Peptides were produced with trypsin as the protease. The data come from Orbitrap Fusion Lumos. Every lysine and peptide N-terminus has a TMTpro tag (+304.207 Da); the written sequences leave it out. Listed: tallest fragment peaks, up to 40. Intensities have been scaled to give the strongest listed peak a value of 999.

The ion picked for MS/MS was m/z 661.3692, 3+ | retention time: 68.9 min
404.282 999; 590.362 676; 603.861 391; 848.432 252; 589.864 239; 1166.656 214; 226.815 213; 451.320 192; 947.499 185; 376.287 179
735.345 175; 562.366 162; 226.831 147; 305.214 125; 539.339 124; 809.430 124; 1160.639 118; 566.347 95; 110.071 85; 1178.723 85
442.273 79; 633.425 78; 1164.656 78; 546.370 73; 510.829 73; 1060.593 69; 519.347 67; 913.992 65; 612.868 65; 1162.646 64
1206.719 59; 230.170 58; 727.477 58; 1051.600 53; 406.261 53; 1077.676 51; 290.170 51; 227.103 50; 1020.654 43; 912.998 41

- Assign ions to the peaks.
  [(848.432, "b5"), (451.320, "y1"), (947.499, "b6"), (735.345, "b4"), (305.214, "tag ion"), (809.430, "y4"), (566.347, "y2"), (1060.593, "b7"), (406.261, "a1")]

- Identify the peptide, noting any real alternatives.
  #1 EEDGIVLIDQDK | 0.99

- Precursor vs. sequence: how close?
  -0.4 ppm, based on a calculated m/z of 661.3694.

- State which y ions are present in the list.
  y1, y2 and y4.

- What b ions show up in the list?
  b4, b5, b6 and b7.

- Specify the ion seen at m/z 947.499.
  Ion b6 is the peak at m/z 947.499: the first 6 residues (EEDGIV), charge 1+.